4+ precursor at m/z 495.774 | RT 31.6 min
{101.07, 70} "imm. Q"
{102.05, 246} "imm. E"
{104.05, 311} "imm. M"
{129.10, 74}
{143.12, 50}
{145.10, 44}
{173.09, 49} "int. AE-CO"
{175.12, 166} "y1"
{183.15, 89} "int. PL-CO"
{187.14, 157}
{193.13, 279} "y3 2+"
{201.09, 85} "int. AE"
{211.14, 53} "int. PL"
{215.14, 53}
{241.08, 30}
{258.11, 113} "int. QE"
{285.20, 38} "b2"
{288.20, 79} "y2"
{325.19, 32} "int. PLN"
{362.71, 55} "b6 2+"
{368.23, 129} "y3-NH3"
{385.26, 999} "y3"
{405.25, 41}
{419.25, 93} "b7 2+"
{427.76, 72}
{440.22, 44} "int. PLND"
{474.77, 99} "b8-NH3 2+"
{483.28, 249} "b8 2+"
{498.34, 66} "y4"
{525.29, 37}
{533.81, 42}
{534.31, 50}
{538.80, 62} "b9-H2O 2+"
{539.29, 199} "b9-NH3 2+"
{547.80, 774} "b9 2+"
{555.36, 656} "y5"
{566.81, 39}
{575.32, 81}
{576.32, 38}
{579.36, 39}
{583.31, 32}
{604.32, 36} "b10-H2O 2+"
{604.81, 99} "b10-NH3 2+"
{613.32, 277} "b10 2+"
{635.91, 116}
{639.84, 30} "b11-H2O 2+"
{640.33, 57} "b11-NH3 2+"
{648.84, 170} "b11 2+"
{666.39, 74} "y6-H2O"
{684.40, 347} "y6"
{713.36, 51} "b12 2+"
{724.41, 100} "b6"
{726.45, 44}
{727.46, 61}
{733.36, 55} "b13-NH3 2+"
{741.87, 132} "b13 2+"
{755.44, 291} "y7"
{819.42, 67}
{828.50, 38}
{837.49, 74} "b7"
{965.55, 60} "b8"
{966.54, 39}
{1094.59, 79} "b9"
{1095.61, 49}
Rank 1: KRPLNDLQEMAEGLPIR - 99%
Modifications: none
Matched intensity: 84%
Bonds covered: 12 of 16
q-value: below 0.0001
Protein: Transcription termination factor Rho (rho, B2UR37)
Location: 67-83
Observed mass: 1979.067 Da

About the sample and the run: Biological source: Akkermansia muciniphila ATCC BAA-835. Experimental condition: strain: MucT (ATCC BAA-835); material: cells; medium: basal medium; treatment: vehicle control; time: 21 h. For digestion, trypsin was used. Instrument: Orbitrap Exploris 480 (fragmentation by HCD).